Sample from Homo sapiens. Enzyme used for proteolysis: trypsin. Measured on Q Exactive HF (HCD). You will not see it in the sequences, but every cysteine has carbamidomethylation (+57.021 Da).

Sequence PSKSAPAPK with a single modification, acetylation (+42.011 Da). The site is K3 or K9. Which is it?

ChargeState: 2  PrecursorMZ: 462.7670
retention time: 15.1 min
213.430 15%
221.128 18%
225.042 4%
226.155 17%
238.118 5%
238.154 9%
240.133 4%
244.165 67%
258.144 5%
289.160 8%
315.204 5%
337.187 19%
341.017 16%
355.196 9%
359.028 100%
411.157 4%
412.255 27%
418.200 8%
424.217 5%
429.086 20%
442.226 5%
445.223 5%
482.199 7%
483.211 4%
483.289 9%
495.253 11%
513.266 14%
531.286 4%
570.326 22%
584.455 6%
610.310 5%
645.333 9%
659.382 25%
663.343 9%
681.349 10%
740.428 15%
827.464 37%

The modification lies on K3, hence PSK[Acetyl]SAPAPK. Putting the modification on K3 matches y2 at 244.165, y4 at 412.255 and y6 at 570.326; putting it on K9 does not.

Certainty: strong, 90%
What each peak is: 244.165 (y2), 827.464 (y8), 412.255 (y4), 570.326 (y6), 337.187 (b3-H2O), 226.155 (y2-H2O), 740.428 (y7), 513.266 (b5), 495.253 (b5-H2O), 681.349 (b7), 355.196 (b3), 663.343 (b7-H2O), 483.289 (y5), 258.144 (internal-SK[Acetyl]), 442.226 (b4), 315.204 (y3), 424.217 (b4-H2O), 610.310 (b6), 240.133 (internal-APA)